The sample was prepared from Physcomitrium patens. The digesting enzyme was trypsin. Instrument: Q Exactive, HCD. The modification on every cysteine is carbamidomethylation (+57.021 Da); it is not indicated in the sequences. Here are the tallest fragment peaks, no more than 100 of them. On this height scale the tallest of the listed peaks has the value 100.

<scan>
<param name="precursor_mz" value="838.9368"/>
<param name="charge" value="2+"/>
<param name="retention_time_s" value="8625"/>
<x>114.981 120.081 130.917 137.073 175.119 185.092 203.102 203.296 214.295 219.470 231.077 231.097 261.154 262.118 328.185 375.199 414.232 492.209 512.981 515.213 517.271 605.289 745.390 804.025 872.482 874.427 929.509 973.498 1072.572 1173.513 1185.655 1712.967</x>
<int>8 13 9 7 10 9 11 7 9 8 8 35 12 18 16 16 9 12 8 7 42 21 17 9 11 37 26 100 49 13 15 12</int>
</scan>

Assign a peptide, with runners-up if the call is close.
TEFNLVVEEVPSSAR - 90%

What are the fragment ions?
y1 175.119
y5 517.271
y7 745.390
y8 874.427
y9 973.498
y10 1072.572
y11 1185.655
b2 231.097
b4 492.209
b5 605.289
a2 203.102
internal PS 185.092
internal FN 262.118
internal VVE 328.185
imm F 120.081

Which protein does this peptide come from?
50S ribosomal protein L12, chloroplastic (LOC112292996, A0A2K1J6S3), residues 120 to 134.

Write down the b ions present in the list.
b2, b4 and b5.

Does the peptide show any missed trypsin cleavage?
None were missed.